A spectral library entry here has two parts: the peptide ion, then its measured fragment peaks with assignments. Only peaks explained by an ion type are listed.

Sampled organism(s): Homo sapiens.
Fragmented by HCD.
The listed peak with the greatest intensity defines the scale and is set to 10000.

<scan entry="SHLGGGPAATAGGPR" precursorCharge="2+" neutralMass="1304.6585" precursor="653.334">
<masses>225.097 968.487 1081.570 338.181 797.422 320.170 911.466 854.443 207.087 197.103 110.071 558.299 509.244 629.338 251.149 609.822 644.331 452.223 395.203 481.250 457.250 951.464 223.154 386.214 424.228</masses>
<heights>10000 7983 6172 4250 1766 1448 1324 851 777 729 660 478 461 441 428 416 284 283 282 263 251 201 191 124 119</heights>
<assignment>"b2" "y12" "y13" "b3" "y9" "b3-H2O" "y11" "y10" "b2-H2O" "a2" "Imm-H" "y6" "b6" "y7" "internal HL" "y14(2+)" "parent-H2O(2+)" "b5" "b4" "a6" "y5" "y12-NH3" "internal HL-CO" "y4" "a5"</assignment>
</scan>
Certainty: 99%

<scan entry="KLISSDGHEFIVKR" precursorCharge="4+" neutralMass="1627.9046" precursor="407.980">
<masses>175.118 637.823 402.279 791.469 303.211 662.429 493.278 110.071 515.362 464.767 329.188 594.306 628.815 120.080 225.158 550.790 310.181 484.244 471.195 694.365 387.232 324.126 355.266 158.091 424.289 585.802 337.256 385.251 242.184 224.173 439.153 286.184 585.299</masses>
<heights>10000 7143 5381 4971 4516 4427 3472 3134 2386 2317 2189 2020 1843 1834 1691 1563 1264 1252 837 837 830 815 814 450 450 436 421 414 414 396 383 382 363</heights>
<assignment>"y1" "y11(2+)" "y3" "y6" "y2" "y5" "y8(2+)" "Imm-H" "y4" "y7(2+)" "y8(3+)" "y10(2+)" "y11-H2O(2+)" "Imm-F" "b2-NH3" "y9(2+)" "y7(3+)" "b9(2+)" "internal GHEF" "y12(2+)" "y6-H2O(2+)" "internal GHE" "b3" "y1-NH3" "b4-H2O" "y10-H2O(2+) M+1" "b3-H2O" "y3-NH3" "b2" "b2-H2O" "internal DGHE" "y2-NH3" "y10-H2O(2+)"</assignment>
</scan>
Certainty: 99%

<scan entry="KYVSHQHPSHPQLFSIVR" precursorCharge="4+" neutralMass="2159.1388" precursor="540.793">
<masses>120.081 734.456 480.287 621.372 110.072 474.304 136.076 959.567 175.119 601.299 592.788 339.203 471.775 640.857 862.518 615.327 678.024 592.293 322.154 440.725 304.141 275.139 387.272 486.269 478.269 274.188</masses>
<heights>10000 8360 6042 5179 3215 2921 2703 2500 2415 2348 1494 1491 1323 1323 1256 1139 1105 928 881 793 682 624 609 379 360 355</heights>
<assignment>"Imm-F" "y6" "y8(2+)" "y5" "Imm-H" "y4" "Imm-Y" "y8" "y1" "b10(2+)" "b10-NH3(2+)" "internal PQL" "y8-NH3(2+)" "y11(2+)" "y7" "b5" "y17(3+)" "b10-H2O(2+)" "internal HPS" "b7(2+)" "internal HPS-H2O" "b2-NH3" "y3" "internal PQLF" "b4" "y2"</assignment>
</scan>
Certainty: 99%

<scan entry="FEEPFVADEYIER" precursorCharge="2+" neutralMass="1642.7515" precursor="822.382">
<masses>895.416 277.118 1238.606 249.123 120.081 824.379 994.485 406.161 245.129 709.353 217.133 344.198 580.309 749.348 620.305 175.119 1141.560 304.161 619.807 1367.652 417.247 721.359 530.261 259.091 691.346 1349.633 650.282 136.076 1350.619 227.103 415.234 807.351 877.404 241.082 209.094 158.093</masses>
<heights>10000 9116 8662 6323 5049 3618 3269 3198 3040 2397 2086 1602 1472 1344 1332 1317 1293 1160 905 780 698 359 347 246 242 234 230 230 223 213 211 211 204 146 138 120</heights>
<assignment>"y7" "b2" "y10" "a2" "Imm-F" "y6" "y8" "b3" "internal PF" "y5" "internal PF-CO" "internal PFV" "y4" "b6" "y10(2+) M+1" "y1" "y9" "y2" "y10(2+)" "y11" "y3" "a6" "internal PFVAD" "internal EE" "y5-H2O" "y11-H2O" "b5" "Imm-Y" "y11-NH3" "internal EP" "internal PFVA" "y6-NH3" "y7-H2O" "internal EE-H2O" "internal EP-H2O" "y1-NH3"</assignment>
</scan>
Certainty: 99%